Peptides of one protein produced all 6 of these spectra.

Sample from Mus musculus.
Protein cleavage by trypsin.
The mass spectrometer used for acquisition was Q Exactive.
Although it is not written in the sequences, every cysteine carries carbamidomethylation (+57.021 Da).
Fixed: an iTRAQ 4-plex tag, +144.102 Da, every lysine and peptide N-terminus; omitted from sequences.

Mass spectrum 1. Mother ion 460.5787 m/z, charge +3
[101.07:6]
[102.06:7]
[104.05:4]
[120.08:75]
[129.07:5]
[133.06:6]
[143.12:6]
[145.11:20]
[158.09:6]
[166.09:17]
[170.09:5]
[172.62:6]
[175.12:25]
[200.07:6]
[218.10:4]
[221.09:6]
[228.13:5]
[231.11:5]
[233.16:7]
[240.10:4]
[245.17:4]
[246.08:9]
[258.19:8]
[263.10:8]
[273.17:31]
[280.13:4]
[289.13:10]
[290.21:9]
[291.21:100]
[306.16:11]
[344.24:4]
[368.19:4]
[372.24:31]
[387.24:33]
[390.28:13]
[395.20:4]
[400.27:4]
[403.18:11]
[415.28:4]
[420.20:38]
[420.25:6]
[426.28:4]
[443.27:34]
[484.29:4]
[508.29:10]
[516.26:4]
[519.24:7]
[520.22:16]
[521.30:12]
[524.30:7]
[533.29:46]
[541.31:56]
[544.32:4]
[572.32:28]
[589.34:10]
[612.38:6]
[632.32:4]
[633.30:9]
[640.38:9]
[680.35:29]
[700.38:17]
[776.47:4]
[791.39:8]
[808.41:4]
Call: QVAEQFLNMR
Confidence: very high, 99%
Lower-ranked matches: -
Marked peaks:
[101.07:6] = imm Q
[102.06:7] = imm E
[104.05:4] = imm M
[120.08:75] = imm F
[129.07:5] = none
[133.06:6] = none
[143.12:6] = none
[145.11:20] = cleaved tag
[158.09:6] = y1-NH3
[166.09:17] = none
[170.09:5] = none
[172.62:6] = none
[175.12:25] = y1
[200.07:6] = none
[218.10:4] = none
[221.09:6] = none
[228.13:5] = internal LN
[231.11:5] = none
[233.16:7] = none
[240.10:4] = none
[245.17:4] = a1
[246.08:9] = none
[258.19:8] = none
[263.10:8] = none
[273.17:31] = b1
[280.13:4] = none
[289.13:10] = y2-NH3
[290.21:9] = none
[291.21:100] = none
[306.16:11] = y2
[344.24:4] = a2
[368.19:4] = none
[372.24:31] = b2
[387.24:33] = none
[390.28:13] = none
[395.20:4] = none
[400.27:4] = none
[403.18:11] = y3-NH3
[415.28:4] = a3
[420.20:38] = y3
[420.25:6] = none
[426.28:4] = none
[443.27:34] = b3
[484.29:4] = none
[508.29:10] = none
[516.26:4] = y4-NH3
[519.24:7] = none
[520.22:16] = none
[521.30:12] = none
[524.30:7] = none
[533.29:46] = y4
[541.31:56] = none
[544.32:4] = a4
[572.32:28] = b4
[589.34:10] = none
[612.38:6] = none
[632.32:4] = none
[633.30:9] = none
[640.38:9] = none
[680.35:29] = y5
[700.38:17] = b5
[776.47:4] = none
[791.39:8] = y6-NH3
[808.41:4] = y6

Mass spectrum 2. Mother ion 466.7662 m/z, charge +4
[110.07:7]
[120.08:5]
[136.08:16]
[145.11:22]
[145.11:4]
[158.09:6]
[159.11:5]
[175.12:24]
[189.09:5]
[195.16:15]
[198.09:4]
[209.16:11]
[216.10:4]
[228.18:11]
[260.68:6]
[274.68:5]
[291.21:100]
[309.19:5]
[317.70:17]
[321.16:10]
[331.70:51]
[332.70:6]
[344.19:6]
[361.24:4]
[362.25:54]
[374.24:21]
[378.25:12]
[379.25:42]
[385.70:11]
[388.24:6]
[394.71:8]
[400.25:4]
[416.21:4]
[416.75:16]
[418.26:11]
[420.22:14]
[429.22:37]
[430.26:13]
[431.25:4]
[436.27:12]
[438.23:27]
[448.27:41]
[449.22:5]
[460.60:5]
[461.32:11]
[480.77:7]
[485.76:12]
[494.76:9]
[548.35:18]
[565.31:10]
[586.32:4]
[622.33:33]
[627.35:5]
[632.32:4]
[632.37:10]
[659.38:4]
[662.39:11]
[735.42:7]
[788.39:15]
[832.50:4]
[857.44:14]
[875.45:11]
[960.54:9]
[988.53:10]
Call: RGNNTTSLLSQSVAK
Confidence: very high, 99%
Lower-ranked matches: -
Marked peaks:
[110.07:7] = none
[120.08:5] = none
[136.08:16] = none
[145.11:22] = cleaved tag
[145.11:4] = none
[158.09:6] = none
[159.11:5] = none
[175.12:24] = none
[189.09:5] = none
[195.16:15] = none
[198.09:4] = none
[209.16:11] = none
[216.10:4] = none
[228.18:11] = none
[260.68:6] = none
[274.68:5] = y4++
[291.21:100] = y1
[309.19:5] = none
[317.70:17] = none
[321.16:10] = none
[331.70:51] = none
[332.70:6] = none
[344.19:6] = b5++
[361.24:4] = none
[362.25:54] = y2
[374.24:21] = none
[378.25:12] = none
[379.25:42] = none
[385.70:11] = b6-H2O++
[388.24:6] = none
[394.71:8] = b6++
[400.25:4] = none
[416.21:4] = internal LSQS
[416.75:16] = none
[418.26:11] = none
[420.22:14] = none
[429.22:37] = b7-H2O++
[430.26:13] = none
[431.25:4] = none
[436.27:12] = none
[438.23:27] = b7++
[448.27:41] = none
[449.22:5] = none
[460.60:5] = none
[461.32:11] = y3
[480.77:7] = none
[485.76:12] = b8-H2O++
[494.76:9] = b8++
[548.35:18] = y4
[565.31:10] = none
[586.32:4] = b4
[622.33:33] = none
[627.35:5] = none
[632.32:4] = none
[632.37:10] = none
[659.38:4] = y5-NH3
[662.39:11] = none
[735.42:7] = none
[788.39:15] = none
[832.50:4] = none
[857.44:14] = b7-H2O
[875.45:11] = b7
[960.54:9] = a8
[988.53:10] = b8

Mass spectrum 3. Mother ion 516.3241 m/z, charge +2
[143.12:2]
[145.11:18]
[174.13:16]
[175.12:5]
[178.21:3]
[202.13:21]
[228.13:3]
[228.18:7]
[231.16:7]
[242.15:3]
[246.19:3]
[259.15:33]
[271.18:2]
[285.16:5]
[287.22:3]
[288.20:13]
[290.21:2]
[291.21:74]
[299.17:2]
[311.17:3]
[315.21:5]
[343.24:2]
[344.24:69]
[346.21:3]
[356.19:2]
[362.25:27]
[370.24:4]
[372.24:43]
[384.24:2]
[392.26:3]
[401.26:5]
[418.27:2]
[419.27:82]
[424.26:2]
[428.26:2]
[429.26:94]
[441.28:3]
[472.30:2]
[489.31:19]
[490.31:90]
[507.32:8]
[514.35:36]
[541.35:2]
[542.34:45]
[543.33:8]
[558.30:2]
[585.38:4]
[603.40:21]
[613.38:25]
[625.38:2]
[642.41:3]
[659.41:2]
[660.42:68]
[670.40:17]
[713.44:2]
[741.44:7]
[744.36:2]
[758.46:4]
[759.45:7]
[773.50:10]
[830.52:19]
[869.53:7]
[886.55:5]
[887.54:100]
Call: GGLGLAGAK
Confidence: very high, 99%
Lower-ranked matches: -
Marked peaks:
[143.12:2] = none
[145.11:18] = cleaved tag
[174.13:16] = a1
[175.12:5] = none
[178.21:3] = none
[202.13:21] = b1
[228.13:3] = internal GLG
[228.18:7] = none
[231.16:7] = a2
[242.15:3] = internal GLA
[246.19:3] = none
[259.15:33] = b2
[271.18:2] = none
[285.16:5] = none
[287.22:3] = none
[288.20:13] = none
[290.21:2] = none
[291.21:74] = y1
[299.17:2] = internal GLAG
[311.17:3] = none
[315.21:5] = none
[343.24:2] = none
[344.24:69] = a3
[346.21:3] = none
[356.19:2] = none
[362.25:27] = y2
[370.24:4] = none
[372.24:43] = b3
[384.24:2] = none
[392.26:3] = none
[401.26:5] = y3-H2O
[418.27:2] = none
[419.27:82] = y3
[424.26:2] = none
[428.26:2] = none
[429.26:94] = b4
[441.28:3] = none
[472.30:2] = y4-H2O
[489.31:19] = none
[490.31:90] = y4
[507.32:8] = p-H2O++
[514.35:36] = a5
[541.35:2] = none
[542.34:45] = b5
[543.33:8] = none
[558.30:2] = none
[585.38:4] = a6
[603.40:21] = y5
[613.38:25] = b6
[625.38:2] = none
[642.41:3] = a7
[659.41:2] = none
[660.42:68] = y6
[670.40:17] = b7
[713.44:2] = a8
[741.44:7] = b8
[744.36:2] = none
[758.46:4] = none
[759.45:7] = none
[773.50:10] = y7
[830.52:19] = y8
[869.53:7] = none
[886.55:5] = none
[887.54:100] = none

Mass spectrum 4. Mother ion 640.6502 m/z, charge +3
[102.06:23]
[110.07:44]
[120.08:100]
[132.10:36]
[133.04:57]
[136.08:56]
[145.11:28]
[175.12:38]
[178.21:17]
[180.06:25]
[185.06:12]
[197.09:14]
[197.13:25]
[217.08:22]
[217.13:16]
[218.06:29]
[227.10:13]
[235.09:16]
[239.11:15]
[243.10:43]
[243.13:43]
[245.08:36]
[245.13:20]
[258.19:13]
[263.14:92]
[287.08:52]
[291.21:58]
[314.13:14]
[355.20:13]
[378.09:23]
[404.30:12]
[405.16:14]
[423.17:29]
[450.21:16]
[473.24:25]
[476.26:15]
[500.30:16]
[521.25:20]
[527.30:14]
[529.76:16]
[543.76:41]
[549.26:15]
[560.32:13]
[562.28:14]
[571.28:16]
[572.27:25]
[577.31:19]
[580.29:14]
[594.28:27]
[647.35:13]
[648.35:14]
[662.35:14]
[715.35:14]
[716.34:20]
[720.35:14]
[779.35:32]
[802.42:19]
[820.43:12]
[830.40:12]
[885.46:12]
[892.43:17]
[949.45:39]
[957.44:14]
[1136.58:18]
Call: SM(+15.99)AASGNLGHTPFLDEL
Confidence: very high, 99%
Lower-ranked matches: -
Marked peaks:
[102.06:23] = imm E
[110.07:44] = imm H
[120.08:100] = imm F
[132.10:36] = y1
[133.04:57] = none
[136.08:56] = none
[145.11:28] = cleaved tag
[175.12:38] = none
[178.21:17] = none
[180.06:25] = none
[185.06:12] = none
[197.09:14] = none
[197.13:25] = none
[217.08:22] = none
[217.13:16] = none
[218.06:29] = none
[227.10:13] = none
[235.09:16] = none
[239.11:15] = none
[243.10:43] = none
[243.13:43] = y2-H2O
[245.08:36] = none
[245.13:20] = none
[258.19:13] = none
[263.14:92] = none
[287.08:52] = none
[291.21:58] = none
[314.13:14] = none
[355.20:13] = none
[378.09:23] = none
[404.30:12] = none
[405.16:14] = none
[423.17:29] = none
[450.21:16] = b3
[473.24:25] = internal PFLD
[476.26:15] = none
[500.30:16] = none
[521.25:20] = b4
[527.30:14] = none
[529.76:16] = none
[543.76:41] = b10++
[549.26:15] = none
[560.32:13] = none
[562.28:14] = none
[571.28:16] = none
[572.27:25] = none
[577.31:19] = none
[580.29:14] = none
[594.28:27] = b11++
[647.35:13] = none
[648.35:14] = none
[662.35:14] = none
[715.35:14] = b7-CH4SO
[716.34:20] = b13++
[720.35:14] = none
[779.35:32] = b7
[802.42:19] = none
[820.43:12] = none
[830.40:12] = b15++
[885.46:12] = b9-CH4SO
[892.43:17] = b8
[949.45:39] = b9
[957.44:14] = none
[1136.58:18] = none

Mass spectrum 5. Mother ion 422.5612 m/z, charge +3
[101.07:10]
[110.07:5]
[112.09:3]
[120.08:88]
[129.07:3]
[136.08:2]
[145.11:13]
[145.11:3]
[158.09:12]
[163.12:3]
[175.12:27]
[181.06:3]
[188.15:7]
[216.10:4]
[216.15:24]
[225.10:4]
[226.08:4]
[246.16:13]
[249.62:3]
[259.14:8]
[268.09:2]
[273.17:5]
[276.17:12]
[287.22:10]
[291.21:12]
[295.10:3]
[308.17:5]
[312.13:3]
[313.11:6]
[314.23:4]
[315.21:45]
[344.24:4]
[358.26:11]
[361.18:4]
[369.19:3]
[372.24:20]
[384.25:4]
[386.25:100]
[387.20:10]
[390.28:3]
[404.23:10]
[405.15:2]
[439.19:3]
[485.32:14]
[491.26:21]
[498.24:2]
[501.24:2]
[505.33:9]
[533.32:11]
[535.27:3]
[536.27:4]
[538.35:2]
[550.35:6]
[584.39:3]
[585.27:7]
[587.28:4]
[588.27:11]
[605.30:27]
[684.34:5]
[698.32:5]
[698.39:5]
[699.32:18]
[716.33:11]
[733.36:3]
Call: AVAFQNSQTR
Confidence: very high, 99%
Lower-ranked matches: -
Marked peaks:
[101.07:10] = imm Q
[110.07:5] = none
[112.09:3] = imm R-NH3
[120.08:88] = imm F
[129.07:3] = none
[136.08:2] = none
[145.11:13] = cleaved tag
[145.11:3] = none
[158.09:12] = y1-NH3
[163.12:3] = none
[175.12:27] = y1
[181.06:3] = none
[188.15:7] = a1
[216.10:4] = internal SQ
[216.15:24] = b1
[225.10:4] = none
[226.08:4] = none
[246.16:13] = none
[249.62:3] = none
[259.14:8] = y2-NH3
[268.09:2] = none
[273.17:5] = none
[276.17:12] = y2
[287.22:10] = a2
[291.21:12] = none
[295.10:3] = none
[308.17:5] = none
[312.13:3] = none
[313.11:6] = none
[314.23:4] = none
[315.21:45] = b2
[344.24:4] = none
[358.26:11] = a3
[361.18:4] = none
[369.19:3] = none
[372.24:20] = none
[384.25:4] = none
[386.25:100] = b3
[387.20:10] = y3-NH3
[390.28:3] = none
[404.23:10] = y3
[405.15:2] = none
[439.19:3] = none
[485.32:14] = none
[491.26:21] = y4
[498.24:2] = none
[501.24:2] = none
[505.33:9] = a4
[533.32:11] = b4
[535.27:3] = none
[536.27:4] = none
[538.35:2] = none
[550.35:6] = none
[584.39:3] = none
[585.27:7] = none
[587.28:4] = y5-H2O
[588.27:11] = y5-NH3
[605.30:27] = y5
[684.34:5] = none
[698.32:5] = none
[698.39:5] = none
[699.32:18] = none
[716.33:11] = y6-NH3
[733.36:3] = y6

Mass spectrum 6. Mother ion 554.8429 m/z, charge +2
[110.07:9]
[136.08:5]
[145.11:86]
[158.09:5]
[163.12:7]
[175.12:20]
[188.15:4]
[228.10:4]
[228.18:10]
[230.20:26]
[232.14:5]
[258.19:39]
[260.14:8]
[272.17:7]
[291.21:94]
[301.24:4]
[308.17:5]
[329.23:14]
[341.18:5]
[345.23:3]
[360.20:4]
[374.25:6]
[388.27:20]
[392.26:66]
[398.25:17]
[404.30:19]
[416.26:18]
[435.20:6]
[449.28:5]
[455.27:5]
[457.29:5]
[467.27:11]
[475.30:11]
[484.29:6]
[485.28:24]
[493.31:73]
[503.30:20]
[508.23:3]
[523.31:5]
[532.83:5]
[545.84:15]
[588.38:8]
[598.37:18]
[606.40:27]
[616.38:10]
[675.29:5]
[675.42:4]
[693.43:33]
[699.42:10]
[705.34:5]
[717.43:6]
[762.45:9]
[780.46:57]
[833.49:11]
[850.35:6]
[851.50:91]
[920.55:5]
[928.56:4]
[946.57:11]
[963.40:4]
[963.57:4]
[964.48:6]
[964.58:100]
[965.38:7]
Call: LASSLTTK
Confidence: very high, 99%
Lower-ranked matches: -
Marked peaks:
[110.07:9] = none
[136.08:5] = none
[145.11:86] = cleaved tag
[158.09:5] = none
[163.12:7] = none
[175.12:20] = none
[188.15:4] = none
[228.10:4] = none
[228.18:10] = none
[230.20:26] = a1
[232.14:5] = none
[258.19:39] = b1
[260.14:8] = none
[272.17:7] = none
[291.21:94] = y1
[301.24:4] = a2
[308.17:5] = none
[329.23:14] = b2
[341.18:5] = none
[345.23:3] = none
[360.20:4] = none
[374.25:6] = y2-H2O
[388.27:20] = a3
[392.26:66] = y2
[398.25:17] = b3-H2O
[404.30:19] = none
[416.26:18] = b3
[435.20:6] = none
[449.28:5] = none
[455.27:5] = none
[457.29:5] = none
[467.27:11] = none
[475.30:11] = y3-H2O
[484.29:6] = none
[485.28:24] = b4-H2O
[493.31:73] = y3
[503.30:20] = b4
[508.23:3] = none
[523.31:5] = none
[532.83:5] = none
[545.84:15] = p-H2O++
[588.38:8] = y4-H2O
[598.37:18] = b5-H2O
[606.40:27] = y4
[616.38:10] = b5
[675.29:5] = none
[675.42:4] = y5-H2O
[693.43:33] = y5
[699.42:10] = b6-H2O
[705.34:5] = none
[717.43:6] = b6
[762.45:9] = y6-H2O
[780.46:57] = y6
[833.49:11] = y7-H2O
[850.35:6] = none
[851.50:91] = y7
[920.55:5] = none
[928.56:4] = none
[946.57:11] = none
[963.40:4] = none
[963.57:4] = none
[964.48:6] = none
[964.58:100] = none
[965.38:7] = none

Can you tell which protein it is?
Cytochrome b-c1 complex subunit 2, mitochondrial (Uqcrc2, Q9DB77).

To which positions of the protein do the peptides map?
LASSLTTK (85-92), AVAFQNSQTR (163-172), QVAEQFLNMR (232-241), GGLGLAGAK (242-250), RGNNTTSLLSQSVAK (301-315), SMAASGNLGHTPFLDEL (437-453).

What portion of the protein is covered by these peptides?
Residue count: 69 covered of 453 total (15%).